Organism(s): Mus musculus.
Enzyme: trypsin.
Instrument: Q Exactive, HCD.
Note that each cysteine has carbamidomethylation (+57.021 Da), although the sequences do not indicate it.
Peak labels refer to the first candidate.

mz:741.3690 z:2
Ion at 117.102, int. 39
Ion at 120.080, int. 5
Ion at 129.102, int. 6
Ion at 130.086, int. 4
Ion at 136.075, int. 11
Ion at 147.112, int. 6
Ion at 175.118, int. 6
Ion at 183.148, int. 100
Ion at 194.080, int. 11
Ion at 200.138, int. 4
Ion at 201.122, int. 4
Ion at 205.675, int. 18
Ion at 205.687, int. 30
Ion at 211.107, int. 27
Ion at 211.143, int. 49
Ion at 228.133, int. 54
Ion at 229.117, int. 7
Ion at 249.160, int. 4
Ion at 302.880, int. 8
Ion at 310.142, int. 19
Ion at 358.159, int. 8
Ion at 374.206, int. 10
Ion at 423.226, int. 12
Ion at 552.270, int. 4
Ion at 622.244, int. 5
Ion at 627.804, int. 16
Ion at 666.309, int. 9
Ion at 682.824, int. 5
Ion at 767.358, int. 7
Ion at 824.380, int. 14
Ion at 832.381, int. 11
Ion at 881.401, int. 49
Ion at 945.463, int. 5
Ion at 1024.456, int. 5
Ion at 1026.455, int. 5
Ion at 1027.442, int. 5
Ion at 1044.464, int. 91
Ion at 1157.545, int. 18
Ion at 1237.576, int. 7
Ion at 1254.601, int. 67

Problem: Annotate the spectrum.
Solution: 129.102 [y1-H2O]; 130.086 [y1-NH3]; 136.075 [immonium Y]; 147.112 [y1]; 183.148 [internal-PI-CO]; 200.138 [a2]; 211.107 [b2-NH3]; 211.143 [internal-PI]; 228.133 [b2]; 310.142 [y2]; 374.206 [internal-PIY]; 423.226 [y3]; 552.270 [y4]; 627.804 [y11++]; 666.309 [y5]; 682.824 [y12-H2O++]; 767.358 [y6]; 824.380 [y7]; 881.401 [y8]; 1026.455 [y9-H2O]; 1027.442 [y9-NH3]; 1044.464 [y9]; 1157.545 [y10]; 1237.576 [y11-NH3]; 1254.601 [y11]

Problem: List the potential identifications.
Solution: VQPIYGGTNEIM[Dioxidation]K
Match confidence: 90%
Close rivals: none

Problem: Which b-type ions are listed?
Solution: b2.

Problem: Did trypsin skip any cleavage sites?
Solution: Zero.

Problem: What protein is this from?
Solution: Long-chain specific acyl-CoA dehydrogenase, mitochondrial (Acadl, P51174), residues 407 to 419.

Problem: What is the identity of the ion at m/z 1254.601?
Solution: You are looking at y11 at m/z 1254.601, which corresponds to the last 11 residues (PIYGGTNEIMK), charge 1+.